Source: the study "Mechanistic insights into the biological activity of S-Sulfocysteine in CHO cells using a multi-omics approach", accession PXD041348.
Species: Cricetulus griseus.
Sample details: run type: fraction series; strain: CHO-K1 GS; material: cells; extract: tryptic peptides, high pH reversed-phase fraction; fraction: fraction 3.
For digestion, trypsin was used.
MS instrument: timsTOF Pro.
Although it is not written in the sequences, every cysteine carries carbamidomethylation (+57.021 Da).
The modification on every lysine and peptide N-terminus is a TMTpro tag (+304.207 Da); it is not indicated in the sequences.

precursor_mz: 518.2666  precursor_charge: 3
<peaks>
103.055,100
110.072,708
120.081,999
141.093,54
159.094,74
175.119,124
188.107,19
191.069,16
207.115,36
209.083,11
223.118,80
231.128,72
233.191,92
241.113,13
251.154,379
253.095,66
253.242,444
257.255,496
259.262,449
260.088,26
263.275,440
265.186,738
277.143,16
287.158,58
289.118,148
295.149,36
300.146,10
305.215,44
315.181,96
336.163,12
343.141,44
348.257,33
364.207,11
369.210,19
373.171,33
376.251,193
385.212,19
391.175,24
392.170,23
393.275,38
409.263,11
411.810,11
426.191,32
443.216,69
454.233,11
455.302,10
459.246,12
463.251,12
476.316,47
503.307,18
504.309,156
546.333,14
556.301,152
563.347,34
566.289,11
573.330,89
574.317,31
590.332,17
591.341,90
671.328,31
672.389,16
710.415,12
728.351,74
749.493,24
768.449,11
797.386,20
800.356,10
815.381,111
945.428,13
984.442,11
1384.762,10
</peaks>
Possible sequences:
1. AQSFSGDLMHR 0.99
PTMs: only the fixed ones | Chemical formula: C60[13C]7H106N18[15N]2O20S | Calculated mass: 1551.7789 Da | Matched intensity: 42% | Cleavages seen: 9 of 10 | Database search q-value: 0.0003 | Organism: Cricetulus griseus | Precursor neutral mass: 1551.778 Da | Order not shown by the fragments: M9-H10
Marked peaks: {"120.081": "imm. F", "110.072": "imm. H", "376.251": "b1+", "504.309": "b2+", "556.301": "y4+", "175.119": "y1+", "815.381": "y7+", "591.341": "b3+", "573.330": "b3-H2O+", "728.351": "y6+", "443.216": "y3+", "476.316": "a2+", "305.215": "whole tag", "295.149": "y2-NH3+", "563.347": "a3+", "373.171": "internal SGDL", "348.257": "a1+", "426.191": "y3-NH3+", "574.317": "b3-NH3+", "671.328": "y5+", "260.088": "internal SGD", "945.428": "y8-NH3+"}